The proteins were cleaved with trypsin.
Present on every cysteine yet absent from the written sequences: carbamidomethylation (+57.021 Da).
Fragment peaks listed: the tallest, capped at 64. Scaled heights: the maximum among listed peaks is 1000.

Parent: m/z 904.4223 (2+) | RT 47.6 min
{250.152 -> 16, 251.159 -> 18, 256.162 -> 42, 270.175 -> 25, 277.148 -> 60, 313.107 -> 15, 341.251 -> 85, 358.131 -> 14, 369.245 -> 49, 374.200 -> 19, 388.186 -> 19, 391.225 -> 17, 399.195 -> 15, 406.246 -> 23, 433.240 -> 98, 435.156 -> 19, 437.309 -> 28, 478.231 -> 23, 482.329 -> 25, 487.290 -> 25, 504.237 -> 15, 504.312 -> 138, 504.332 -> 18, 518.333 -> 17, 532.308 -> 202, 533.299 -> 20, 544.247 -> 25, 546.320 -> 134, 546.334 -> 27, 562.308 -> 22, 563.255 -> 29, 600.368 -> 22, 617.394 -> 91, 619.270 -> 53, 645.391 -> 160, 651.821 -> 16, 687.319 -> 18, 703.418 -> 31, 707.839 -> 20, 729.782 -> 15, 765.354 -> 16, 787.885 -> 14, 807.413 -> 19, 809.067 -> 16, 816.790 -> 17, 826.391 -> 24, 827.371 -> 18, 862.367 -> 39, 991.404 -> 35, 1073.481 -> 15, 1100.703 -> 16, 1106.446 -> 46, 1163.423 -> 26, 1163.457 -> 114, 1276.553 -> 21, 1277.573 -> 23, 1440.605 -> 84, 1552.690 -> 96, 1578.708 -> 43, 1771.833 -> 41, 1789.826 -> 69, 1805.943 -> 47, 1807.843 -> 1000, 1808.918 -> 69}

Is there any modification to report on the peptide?
No, none to report.

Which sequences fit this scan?
VGVIYIGDENEGYTAAH
P(correct): 0.99

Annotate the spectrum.
b3 256.162, a4 341.251, b4 369.245, y4 399.195, internal GVIY 433.240, a5 504.312, b5 532.308, y5-H2O 544.247, y6 619.270, b6 645.391, y15(2+) 826.391, y8 862.367, y9 991.404, y10 1106.446, y11 1163.457, y12 1276.553, y14 1552.690, precursor 1807.843

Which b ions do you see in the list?
b3, b4, b5 and b6.

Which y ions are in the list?
y4, y6, y8, y9, y10, y11, y12, y14 and y15.

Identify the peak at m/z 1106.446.
m/z 1106.446 corresponds to y10, i.e. the last 10 residues (DENEGYTAAH), charge 1+.

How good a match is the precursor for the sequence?
m/z (calc) = 904.4285; error = -6.9 ppm.